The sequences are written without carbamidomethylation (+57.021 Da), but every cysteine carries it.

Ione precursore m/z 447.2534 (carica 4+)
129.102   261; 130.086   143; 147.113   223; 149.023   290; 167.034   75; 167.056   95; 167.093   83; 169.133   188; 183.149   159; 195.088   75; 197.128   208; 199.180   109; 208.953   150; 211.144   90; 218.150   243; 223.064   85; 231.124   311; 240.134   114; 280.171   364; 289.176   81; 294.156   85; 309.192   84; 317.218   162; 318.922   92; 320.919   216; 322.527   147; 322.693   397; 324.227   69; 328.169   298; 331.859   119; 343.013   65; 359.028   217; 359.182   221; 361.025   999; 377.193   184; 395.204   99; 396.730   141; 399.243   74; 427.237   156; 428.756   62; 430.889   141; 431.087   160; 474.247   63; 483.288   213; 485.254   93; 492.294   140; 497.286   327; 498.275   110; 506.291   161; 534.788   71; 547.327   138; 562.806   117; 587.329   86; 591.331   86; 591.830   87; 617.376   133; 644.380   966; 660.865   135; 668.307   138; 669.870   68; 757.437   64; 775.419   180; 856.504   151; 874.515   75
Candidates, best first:
- EKHPLLVGHMPVMVAK 99%
Monoisotopic mass: 1784.9794 Da
From protein: Rho guanine nucleotide exchange factor 10 (ARHGEF10, O15013)
Location: 875-890
Residues the ladder does not order: E1-H3, P4-L5
Fragment annotation: 147.11 y1 | 218.15 y2 | 317.22 y3 | 547.33 y5 | 644.38 y6 | 322.69 y6++ | 775.42 y7 | 485.25 y9++ | 534.79 y10++ | 591.33 y11++ | 395.20 b3 | 874.52 b8 | 506.29 b9++ | 669.87 b12++ | 129.10 y1-H2O | 130.09 y1-NH3 | 240.13 b2-H2O | 377.19 b3-H2O | 474.25 b4-H2O | 587.33 b5-H2O | 856.50 b8-H2O | 428.76 b8-H2O++ | 497.29 b9-H2O++ | 562.81 b10-H2O++ | 660.87 b12-H2O++ | 294.16 internal VGH | 324.23 internal PLL | 328.17 internal MPV | 427.24 internal PVMV | 498.28 internal PVMVA | 617.38 internal PLLVGH | 591.83 y11++ M+1

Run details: Sample origin: Homo sapiens. The sample: strain: A549; material: cells; treatment: TNF-alpha; extract: FLAG-TNF receptor complex pull-down, in-gel digestion; method: SILAC labelling; fraction: 2. Peptides were generated by digestion with trypsin. Fragmentation used: HCD.